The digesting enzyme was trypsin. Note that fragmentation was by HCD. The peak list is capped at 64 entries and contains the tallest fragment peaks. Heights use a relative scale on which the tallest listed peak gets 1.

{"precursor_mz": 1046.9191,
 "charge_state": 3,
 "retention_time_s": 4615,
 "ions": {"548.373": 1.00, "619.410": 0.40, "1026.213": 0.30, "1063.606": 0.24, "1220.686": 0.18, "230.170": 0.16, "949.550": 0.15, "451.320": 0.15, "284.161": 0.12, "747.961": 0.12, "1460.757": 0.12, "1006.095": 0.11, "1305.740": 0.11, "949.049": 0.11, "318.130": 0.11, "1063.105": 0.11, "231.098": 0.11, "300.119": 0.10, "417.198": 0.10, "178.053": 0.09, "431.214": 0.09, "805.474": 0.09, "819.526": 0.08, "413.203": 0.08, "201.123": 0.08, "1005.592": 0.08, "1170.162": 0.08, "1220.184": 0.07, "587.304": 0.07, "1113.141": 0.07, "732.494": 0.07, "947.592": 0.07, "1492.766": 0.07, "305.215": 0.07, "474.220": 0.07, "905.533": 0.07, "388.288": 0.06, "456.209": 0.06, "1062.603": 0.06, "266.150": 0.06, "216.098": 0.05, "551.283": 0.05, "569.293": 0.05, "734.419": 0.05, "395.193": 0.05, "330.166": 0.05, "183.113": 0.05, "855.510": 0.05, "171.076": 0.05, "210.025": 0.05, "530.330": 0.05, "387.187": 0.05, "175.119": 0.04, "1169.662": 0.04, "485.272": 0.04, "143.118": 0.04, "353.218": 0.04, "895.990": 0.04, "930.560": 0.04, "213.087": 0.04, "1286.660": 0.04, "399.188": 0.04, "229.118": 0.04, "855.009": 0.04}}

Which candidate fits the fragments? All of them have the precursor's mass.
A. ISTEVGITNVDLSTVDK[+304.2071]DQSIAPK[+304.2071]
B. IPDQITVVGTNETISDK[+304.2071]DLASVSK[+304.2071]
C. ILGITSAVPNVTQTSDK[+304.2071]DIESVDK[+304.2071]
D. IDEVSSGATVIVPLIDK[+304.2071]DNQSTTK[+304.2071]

Chosen: A (ISTEVGITNVDLSTVDK[+304.2071]DQSIAPK[+304.2071]). Series b and y, matched ions: 19 for A, 1 for B, 1 for C and 2 for D.

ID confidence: 99%
What each peak is: 183.113 b2-H2O, 201.123 b2, 213.087 TE-H2O internal, 216.098 TN internal, 229.118 EV internal, 231.098 TE internal, 284.161 b3-H2O, 300.119 STE-H2O internal, 305.215 whole tag, 318.130 STE internal, 330.166 TEV internal, 387.187 TEVG internal, 413.203 b4-H2O, 417.198 STEV internal, 431.214 b4, 451.320 y1, 548.373 y2, 569.293 b6-H2O, 587.304 b6, 619.410 y3, 732.494 y4, 747.961 y8++, 805.474 y9++, 819.526 y5, 855.009 y10++, 855.510 y10++ 13C, 905.533 y11++, 930.560 y6-NH3, 947.592 y6, 949.049 y12++, 949.550 y12++ 13C, 1005.592 y13++, 1006.095 y13++ 13C, 1062.603 y7, 1063.105 y14++, 1063.606 y14++ 13C, 1169.662 y16++, 1170.162 y16++ 13C, 1220.184 y17++, 1220.686 y17++ 13C